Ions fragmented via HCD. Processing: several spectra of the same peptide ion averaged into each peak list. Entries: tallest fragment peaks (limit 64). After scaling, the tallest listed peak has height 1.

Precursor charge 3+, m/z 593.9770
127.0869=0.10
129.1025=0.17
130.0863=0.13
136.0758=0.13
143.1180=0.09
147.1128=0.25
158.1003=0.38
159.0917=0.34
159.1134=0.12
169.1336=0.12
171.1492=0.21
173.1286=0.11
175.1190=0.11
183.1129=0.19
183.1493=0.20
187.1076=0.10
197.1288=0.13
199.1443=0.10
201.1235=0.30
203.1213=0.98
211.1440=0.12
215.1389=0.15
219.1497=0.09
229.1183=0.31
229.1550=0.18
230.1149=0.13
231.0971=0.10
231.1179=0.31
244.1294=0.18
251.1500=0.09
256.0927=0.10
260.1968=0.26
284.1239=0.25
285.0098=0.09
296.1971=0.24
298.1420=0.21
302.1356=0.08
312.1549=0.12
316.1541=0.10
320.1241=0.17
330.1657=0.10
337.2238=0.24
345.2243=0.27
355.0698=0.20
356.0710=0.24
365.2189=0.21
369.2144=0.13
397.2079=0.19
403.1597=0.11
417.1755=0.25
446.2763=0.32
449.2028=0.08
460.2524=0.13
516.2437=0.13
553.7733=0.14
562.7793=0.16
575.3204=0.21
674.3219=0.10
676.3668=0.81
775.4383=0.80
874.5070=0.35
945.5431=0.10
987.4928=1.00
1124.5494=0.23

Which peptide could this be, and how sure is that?
IDSVFGDTAVVTEWLK, probability 99%

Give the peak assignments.
  129.1025 y1-H2O+
  130.0863 y1-NH3+
  147.1128 y1+
  159.0917 immonium W
  159.1134 int SV-CO
  171.1492 int VV-CO
  187.1076 int SV
  199.1443 int VV
  201.1235 a2+
  229.1183 b2+
  231.0971 int TE
  260.1968 y2+
  284.1239 int DSV-H2O
  298.1420 b3-H2O+
  302.1356 int DSV
  312.1549 int VTE-H2O
  316.1541 b3+
  320.1241 int FGD
  330.1657 int VTE
  397.2079 b4-H2O+
  417.1755 int TEW
  446.2763 y3+
  449.2028 int DSVF
  516.2437 int VTEW
  575.3204 y4+
  676.3668 y5+
  775.4383 y6+
  874.5070 y7+
  945.5431 y8+